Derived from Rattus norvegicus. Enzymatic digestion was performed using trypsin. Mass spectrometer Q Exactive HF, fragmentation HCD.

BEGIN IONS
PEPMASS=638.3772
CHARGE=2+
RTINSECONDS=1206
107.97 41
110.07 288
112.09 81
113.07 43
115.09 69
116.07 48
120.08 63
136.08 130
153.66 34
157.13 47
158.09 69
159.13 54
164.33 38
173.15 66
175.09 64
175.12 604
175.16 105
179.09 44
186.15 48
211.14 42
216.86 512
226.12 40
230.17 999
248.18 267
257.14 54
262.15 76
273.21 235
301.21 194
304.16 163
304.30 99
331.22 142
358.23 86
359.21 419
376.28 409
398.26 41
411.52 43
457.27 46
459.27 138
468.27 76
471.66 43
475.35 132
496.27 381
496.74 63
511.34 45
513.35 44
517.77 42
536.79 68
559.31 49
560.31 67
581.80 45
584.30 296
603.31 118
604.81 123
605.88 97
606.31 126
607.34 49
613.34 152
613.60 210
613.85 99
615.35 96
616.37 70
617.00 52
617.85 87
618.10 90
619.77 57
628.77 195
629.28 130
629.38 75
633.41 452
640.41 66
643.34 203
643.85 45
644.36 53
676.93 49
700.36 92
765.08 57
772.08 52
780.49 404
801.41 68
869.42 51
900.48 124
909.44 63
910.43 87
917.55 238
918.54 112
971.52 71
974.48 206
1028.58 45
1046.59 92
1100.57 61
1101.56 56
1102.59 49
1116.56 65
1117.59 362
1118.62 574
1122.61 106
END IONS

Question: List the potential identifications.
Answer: [TMT6plex]-EHFGTVK[TMT6plex], probability 99%

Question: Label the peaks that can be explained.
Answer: 110.07 = Imm-H, 120.08 = Imm-F, 230.17 = tag ion, 331.22 = a1, 359.21 = b1, 376.28 = y1, 459.27 = y6^2+, 468.27 = a2, 475.35 = y2, 496.27 = b2, 615.35 = a3, 629.38 = parent-18^2+, 633.41 = y4, 643.34 = b3, 700.36 = b4, 780.49 = y5, 801.41 = b5, 900.48 = b6, 917.55 = y6

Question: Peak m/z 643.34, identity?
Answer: m/z 643.34 = b3; the first 3 residues (EHF), charge 1+.

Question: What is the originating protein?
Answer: Translin (Tsn, E9PT79), residues 138 to 144 (shared; other genes: 1).

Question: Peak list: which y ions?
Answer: y1, y2, y4, y5 and y6.

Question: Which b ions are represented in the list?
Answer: b1, b2, b3, b4, b5 and b6.